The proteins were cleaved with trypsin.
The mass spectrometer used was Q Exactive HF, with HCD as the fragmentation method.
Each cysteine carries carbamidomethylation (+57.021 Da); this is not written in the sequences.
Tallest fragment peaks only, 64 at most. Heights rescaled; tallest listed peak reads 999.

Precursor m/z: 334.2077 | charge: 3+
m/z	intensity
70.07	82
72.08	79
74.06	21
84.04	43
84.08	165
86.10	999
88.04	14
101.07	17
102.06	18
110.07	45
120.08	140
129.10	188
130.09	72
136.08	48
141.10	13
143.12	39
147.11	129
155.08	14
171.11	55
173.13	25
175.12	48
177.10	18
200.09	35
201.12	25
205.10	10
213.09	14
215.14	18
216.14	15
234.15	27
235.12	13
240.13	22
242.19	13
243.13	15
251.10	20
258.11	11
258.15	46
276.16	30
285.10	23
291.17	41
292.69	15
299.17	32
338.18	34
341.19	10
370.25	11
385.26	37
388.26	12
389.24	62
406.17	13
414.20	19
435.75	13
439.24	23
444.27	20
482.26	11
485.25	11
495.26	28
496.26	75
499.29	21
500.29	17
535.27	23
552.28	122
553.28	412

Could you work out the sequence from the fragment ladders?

The uncharged mass of the precursor at m/z 334.2077 (3+) is 999.601 Da.

The y series goes from the C-terminus, and its starting value is water plus a proton (19.018):
y1 147.11: +128.09 = K
y2 276.16: +129.05 = E
y3 389.24: +113.08 = L/I
Delta (MH+ - last y): 611.37 = an unresolved gap

For the b series, read from the N-terminus and start from a proton (1.007):
b2 242.19: +241.18 = a gap that could be K + L/I
b3 370.25: +128.06 = Q
b4 499.29: +129.04 = E

From b 499.29, y 389.24 and the neutral mass: 113.09 = L/I

These singly charged ions give only part of the sequence: (241.18 Da)QELLEK. Leu and Ile weigh the same, so both are written L.

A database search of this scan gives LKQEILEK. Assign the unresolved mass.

LK accounts for the 241.18 gap (calc. 241.179).
Whole peptide: calculated 999.596 Da, measured 999.601.

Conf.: 0.99
Peak labels: 147.11: y1; 74.06: y1²⁺; 276.16: y2; 389.24: y3; 444.27: y7²⁺; 242.19: b2; 370.25: b3; 499.29: b4; 129.10: y1-H2O; 130.09: y1-NH3; 258.15: y2-H2O; 435.75: y7-NH3²⁺; 482.26: b4-NH3; 84.04: imm E-H2O; 84.08: imm K-NH3; 86.10: imm L/I; 101.07: imm Q; 102.06: imm E